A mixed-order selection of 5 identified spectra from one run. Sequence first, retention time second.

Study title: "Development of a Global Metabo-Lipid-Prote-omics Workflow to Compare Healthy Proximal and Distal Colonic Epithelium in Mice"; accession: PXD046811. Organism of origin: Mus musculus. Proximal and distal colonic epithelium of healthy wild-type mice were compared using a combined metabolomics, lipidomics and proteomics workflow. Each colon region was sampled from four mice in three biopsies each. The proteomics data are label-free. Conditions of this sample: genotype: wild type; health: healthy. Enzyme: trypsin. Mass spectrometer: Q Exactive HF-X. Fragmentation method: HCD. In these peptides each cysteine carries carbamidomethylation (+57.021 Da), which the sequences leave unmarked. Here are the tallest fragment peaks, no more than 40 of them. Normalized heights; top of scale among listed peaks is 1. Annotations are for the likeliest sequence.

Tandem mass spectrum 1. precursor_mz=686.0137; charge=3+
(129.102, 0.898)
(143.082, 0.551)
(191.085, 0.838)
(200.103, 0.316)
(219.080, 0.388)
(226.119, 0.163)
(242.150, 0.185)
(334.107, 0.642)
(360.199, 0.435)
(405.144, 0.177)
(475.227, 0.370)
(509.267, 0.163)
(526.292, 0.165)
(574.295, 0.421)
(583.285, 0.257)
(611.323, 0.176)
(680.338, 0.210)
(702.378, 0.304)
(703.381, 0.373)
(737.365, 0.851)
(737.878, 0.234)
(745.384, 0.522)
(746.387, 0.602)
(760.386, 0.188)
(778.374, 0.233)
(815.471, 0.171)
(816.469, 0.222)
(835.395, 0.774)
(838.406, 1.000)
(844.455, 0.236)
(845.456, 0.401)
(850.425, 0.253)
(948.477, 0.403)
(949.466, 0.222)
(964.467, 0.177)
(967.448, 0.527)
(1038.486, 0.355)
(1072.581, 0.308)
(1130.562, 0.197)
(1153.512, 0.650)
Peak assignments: 778.37 is y6; 835.40 is y7 +G; 948.48 is y8 +L; 850.43 is y14²⁺; 964.47 is y16²⁺ +NN; 583.29 is b5; 680.34 is b6 +P; 611.32 is b10²⁺; 745.38 is b13²⁺ +GPN; 129.10 is y1-H2O; 226.12 is b2-NH3
Peptide matches:
1) KNNPEPWNKLGPNEQYK (0.99)
Recorded at 52.3 min

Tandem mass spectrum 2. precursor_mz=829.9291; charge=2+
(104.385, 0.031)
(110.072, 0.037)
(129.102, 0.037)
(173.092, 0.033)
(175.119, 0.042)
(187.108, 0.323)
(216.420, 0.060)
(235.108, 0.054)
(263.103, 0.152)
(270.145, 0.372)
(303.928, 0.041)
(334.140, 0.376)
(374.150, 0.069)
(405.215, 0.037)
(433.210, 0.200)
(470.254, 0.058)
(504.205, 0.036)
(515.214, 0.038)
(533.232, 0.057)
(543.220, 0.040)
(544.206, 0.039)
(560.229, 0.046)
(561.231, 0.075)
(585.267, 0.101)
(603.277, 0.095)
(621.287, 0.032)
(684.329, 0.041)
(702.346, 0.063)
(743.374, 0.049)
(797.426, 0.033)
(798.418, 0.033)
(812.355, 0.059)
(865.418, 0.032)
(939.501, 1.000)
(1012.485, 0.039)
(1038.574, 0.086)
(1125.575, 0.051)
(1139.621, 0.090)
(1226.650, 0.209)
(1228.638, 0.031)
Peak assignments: 175.12 is y1 +R; 743.37 is y7; 939.50 is y9 +PV; 470.25 is y9²⁺; 1038.57 is y10 +V; 1139.62 is y11 +T; 1226.65 is y12 +S; 263.10 is b2 +DF; 334.14 is b3 +A; 433.21 is b4 +V; 621.29 is b6 +ST; 603.28 is b6-H2O; 702.35 is b7-H2O; 235.11 is a2; 405.22 is a4; 187.11 is internal-VS; 110.07 is immonium H
Peptide matches:
1) DFAVSTVPVSGSSHLR (0.99)
Recorded at 67.1 min

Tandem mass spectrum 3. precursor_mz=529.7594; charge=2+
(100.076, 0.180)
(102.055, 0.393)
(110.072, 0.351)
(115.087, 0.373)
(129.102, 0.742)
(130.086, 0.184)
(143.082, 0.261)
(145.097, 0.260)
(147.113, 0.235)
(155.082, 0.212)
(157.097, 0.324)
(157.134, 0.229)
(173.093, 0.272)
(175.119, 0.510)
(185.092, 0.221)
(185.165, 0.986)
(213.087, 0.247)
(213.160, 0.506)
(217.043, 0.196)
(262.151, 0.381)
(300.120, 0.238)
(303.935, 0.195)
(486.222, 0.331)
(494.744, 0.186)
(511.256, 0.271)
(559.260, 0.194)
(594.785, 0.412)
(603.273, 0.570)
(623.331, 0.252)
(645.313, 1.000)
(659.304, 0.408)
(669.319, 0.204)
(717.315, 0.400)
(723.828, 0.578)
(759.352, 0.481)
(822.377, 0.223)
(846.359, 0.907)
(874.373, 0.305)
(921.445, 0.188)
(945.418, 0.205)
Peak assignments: 175.12 is y1 +R; 262.15 is y2 +S; 603.27 is y5 +PED; 717.32 is y6 +N; 846.36 is y7 +E; 945.42 is y8 +V; 213.16 is b2 +IV; 185.17 is a2; 102.06 is immonium E
Peptide matches:
1) IVENPEDSR (0.99)
Recorded at 32.3 min

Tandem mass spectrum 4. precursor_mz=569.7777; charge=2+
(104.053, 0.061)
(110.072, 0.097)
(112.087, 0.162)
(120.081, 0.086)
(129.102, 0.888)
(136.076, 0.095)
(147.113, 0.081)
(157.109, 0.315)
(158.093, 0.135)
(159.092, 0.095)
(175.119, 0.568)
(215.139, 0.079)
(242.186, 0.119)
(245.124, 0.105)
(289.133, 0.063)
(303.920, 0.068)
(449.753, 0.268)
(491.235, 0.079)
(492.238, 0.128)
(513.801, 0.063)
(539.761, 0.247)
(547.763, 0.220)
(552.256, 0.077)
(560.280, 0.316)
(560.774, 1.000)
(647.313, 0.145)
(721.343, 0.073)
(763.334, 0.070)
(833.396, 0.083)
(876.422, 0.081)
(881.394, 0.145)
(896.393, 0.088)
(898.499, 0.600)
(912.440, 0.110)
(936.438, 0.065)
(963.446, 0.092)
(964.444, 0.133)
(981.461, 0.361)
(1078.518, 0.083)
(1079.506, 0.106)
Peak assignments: 175.12 is y1 +R; 492.24 is y3 +WM; 881.39 is y6 +PYE; 647.31 is b5; 833.40 is b6 +W; 964.44 is b7 +M; 157.11 is y1-H2O; 158.09 is y1-NH3; 289.13 is y2-NH3; 936.44 is a7; 560.77 is parent-H2O²⁺; 104.05 is immonium M; 112.09 is immonium R-NH3; 136.08 is immonium Y; 159.09 is immonium W
Peptide matches:
1) RTPYEWMR (0.99)
Recorded at 54.7 min

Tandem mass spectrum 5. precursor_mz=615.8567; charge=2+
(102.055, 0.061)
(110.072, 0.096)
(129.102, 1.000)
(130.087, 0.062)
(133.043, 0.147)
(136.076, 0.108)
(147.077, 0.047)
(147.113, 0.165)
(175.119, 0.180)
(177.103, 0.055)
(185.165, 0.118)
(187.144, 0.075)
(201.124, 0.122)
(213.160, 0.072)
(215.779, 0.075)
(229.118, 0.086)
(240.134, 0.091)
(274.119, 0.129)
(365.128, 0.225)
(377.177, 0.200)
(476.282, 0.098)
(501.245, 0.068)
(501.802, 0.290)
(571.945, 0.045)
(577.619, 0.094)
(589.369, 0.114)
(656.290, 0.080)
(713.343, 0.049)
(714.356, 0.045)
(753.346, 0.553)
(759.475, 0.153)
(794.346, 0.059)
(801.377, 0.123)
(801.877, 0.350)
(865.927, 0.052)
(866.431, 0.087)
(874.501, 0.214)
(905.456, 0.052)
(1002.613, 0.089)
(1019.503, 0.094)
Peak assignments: 175.12 is y1 +R; 476.28 is y4 +LTS; 589.37 is y5 +I; 759.48 is y7 +GL; 874.50 is y8 +D; 501.80 is y9²⁺ +K; 229.12 is b2 +VE; 201.12 is a2; 102.06 is immonium E
Peptide matches:
1) VEKDGLILTSR (0.99)
Looks chimeric with: GFCLPPHCSR [z=2] - 365.13 is b3; 656.29 is y5; 753.35 is y6; 866.43 is y7
Recorded at 50.9 min